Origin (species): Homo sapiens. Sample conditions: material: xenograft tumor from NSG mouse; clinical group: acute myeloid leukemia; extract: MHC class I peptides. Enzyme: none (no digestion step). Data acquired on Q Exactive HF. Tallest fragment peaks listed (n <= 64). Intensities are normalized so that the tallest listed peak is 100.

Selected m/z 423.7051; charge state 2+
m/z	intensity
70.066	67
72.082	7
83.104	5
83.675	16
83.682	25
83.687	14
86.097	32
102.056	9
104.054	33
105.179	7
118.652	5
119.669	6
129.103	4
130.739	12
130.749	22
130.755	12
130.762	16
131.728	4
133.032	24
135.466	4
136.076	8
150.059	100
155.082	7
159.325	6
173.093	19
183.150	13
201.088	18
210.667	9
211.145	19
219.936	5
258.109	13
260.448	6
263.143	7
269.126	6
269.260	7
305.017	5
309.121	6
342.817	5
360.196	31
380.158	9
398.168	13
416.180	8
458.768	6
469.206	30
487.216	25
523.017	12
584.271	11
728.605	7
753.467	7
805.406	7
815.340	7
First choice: AEGASAPLM (almost certain)
Formula: C35H59N9O13S
Calculated monoisotopic mass: 845.3953 Da
Precursor error: +0.4 ppm
Intensity explained: 59%
Backbone bonds with an ion: 6 of 8
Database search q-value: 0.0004
Species: Homo sapiens
Precursor neutral mass: 845.396 Da
Residues the ladder does not order: A1-E2, A4-S5
Labelled peaks: 150.059 y1; 263.143 y2; 360.196 y3; 201.088 b2; 258.109 b3; 416.180 b5; 487.216 b6; 584.271 b7; 398.168 b5-H2O; 469.206 b6-H2O; 173.093 a2; 183.150 internal PL-CO; 211.145 internal PL; 70.066 imm(P); 86.097 imm(L/I); 102.056 imm(E); 104.054 imm(M)